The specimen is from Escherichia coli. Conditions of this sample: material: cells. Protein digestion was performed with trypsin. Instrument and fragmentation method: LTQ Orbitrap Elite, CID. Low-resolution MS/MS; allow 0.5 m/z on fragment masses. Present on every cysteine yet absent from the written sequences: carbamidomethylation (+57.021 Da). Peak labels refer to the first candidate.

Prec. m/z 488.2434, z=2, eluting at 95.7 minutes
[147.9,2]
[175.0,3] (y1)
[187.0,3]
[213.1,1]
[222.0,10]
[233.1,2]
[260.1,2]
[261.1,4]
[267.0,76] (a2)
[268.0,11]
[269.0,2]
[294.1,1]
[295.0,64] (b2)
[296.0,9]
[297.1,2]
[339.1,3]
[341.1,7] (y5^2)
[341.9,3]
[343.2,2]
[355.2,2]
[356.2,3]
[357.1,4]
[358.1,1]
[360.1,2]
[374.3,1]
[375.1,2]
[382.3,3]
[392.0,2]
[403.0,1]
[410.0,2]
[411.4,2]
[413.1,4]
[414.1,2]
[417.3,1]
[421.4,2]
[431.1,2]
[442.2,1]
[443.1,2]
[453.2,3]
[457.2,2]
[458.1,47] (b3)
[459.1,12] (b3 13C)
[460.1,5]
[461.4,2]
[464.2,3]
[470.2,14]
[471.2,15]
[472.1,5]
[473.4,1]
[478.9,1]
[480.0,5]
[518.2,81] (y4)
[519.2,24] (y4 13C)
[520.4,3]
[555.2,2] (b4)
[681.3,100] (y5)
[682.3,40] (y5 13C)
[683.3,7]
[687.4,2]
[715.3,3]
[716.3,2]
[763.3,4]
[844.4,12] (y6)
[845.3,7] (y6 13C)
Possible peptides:
1) MYYPFVR	0.99
Modifications: none; Theoretical neutral mass: 974.4684 Da; Intensity explained: 73%; Protein: Dihydroorotate dehydrogenase (quinone) (pyrD, P0A7E2); Protein positions: 1-7; Species: Escherichia coli; Precursor neutral mass: 974.472 Da; Residues the ladder does not order: F5-V6